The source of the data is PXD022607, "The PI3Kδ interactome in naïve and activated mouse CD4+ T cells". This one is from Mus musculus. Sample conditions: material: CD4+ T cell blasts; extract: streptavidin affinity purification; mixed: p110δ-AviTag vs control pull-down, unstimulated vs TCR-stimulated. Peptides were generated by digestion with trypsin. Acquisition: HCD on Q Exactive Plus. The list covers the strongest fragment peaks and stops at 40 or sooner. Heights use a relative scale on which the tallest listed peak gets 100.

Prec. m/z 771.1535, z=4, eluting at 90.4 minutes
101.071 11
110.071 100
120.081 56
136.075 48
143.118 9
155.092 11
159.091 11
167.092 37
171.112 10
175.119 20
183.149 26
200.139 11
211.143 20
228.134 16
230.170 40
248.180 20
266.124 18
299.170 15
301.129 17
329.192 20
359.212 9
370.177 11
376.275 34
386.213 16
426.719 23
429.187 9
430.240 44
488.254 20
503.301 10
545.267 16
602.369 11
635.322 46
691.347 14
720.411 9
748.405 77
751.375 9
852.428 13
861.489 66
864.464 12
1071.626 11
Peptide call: [TMT6plex]-EEFLIPIYHQVAVQFADLH[Carbamidomethyl]DTPGR
Certainty: probable
Other contenders: n/a
Calculated monoisotopic mass: 3080.5923 Da
Share of listed intensity explained: 81%
Cleavages seen: 12 of 23
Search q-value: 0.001
Neutral mass: 3080.585 Da
Order taken from the database: P6-I7, Y8-D17, P22-G23
Fragment matches:
ion	m/z
Imm-Q	101.071
Imm-H	110.071
Imm-F	120.081
Imm-Y	136.075
internal-VA-CO	143.118
internal-VA	171.112
y1	175.119
internal-IP-CO	183.149
internal-QV-CO	200.139
internal-IP	211.143
internal-QV	228.134
tag ion	230.170
internal-HQ	266.124
internal-QVA	299.170
internal-YH	301.129
y3	329.192
b1	359.212
y6(2+)	370.177
y7(2+)	426.719
internal-YHQ	429.187
y4	430.240
b2	488.254
y5	545.267
b3	635.322
a4	720.411
b4	748.405
y7	852.428
b5	861.489
b7	1071.626